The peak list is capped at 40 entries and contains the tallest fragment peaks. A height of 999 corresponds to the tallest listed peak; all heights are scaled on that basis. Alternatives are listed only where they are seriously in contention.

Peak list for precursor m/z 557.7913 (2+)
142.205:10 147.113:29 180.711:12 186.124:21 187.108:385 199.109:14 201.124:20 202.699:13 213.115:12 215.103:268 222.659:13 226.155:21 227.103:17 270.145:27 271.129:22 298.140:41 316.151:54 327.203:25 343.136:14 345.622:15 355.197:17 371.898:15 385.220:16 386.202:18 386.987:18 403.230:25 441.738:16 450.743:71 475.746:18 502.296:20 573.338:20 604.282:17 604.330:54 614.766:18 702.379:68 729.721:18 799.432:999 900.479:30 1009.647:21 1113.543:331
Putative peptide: DVTPEAVQQK
Probability: 0.99
Formula: C47H79N13O18
Precursor mass error: +1.3 ppm
Share of listed intensity explained: 74%
Cleavages seen: 7 of 9
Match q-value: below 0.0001
Protein: Glutamate rich 1 (Erich1, E9PY43)
Order not shown by the fragments: D1-V2
Interpreted peaks: 799.43 -> y7, 187.11 -> a2, 215.10 -> b2, 450.74 -> y8^2, 702.38 -> y6, 316.15 -> b3, 298.14 -> b3-H2O, 900.48 -> y8, 147.11 -> y1, 403.23 -> y3, 201.12 -> internal VT, 573.34 -> y5, 502.30 -> y4, 386.20 -> y3-NH3, 227.10 -> internal PE, 385.22 -> y3-H2O, 441.74 -> y8-H2O^2, 199.11 -> internal TP

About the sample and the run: Origin (species): Mus musculus. Sample conditions: material: RNA pull-down eluate from differentiated neuronal cell lysate; extract: desthiobiotinylated RNA affinity purification. The protease used was trypsin. The spectra were recorded on Q Exactive HF. Charge deconvolution was applied to those fragments whose charge was readable.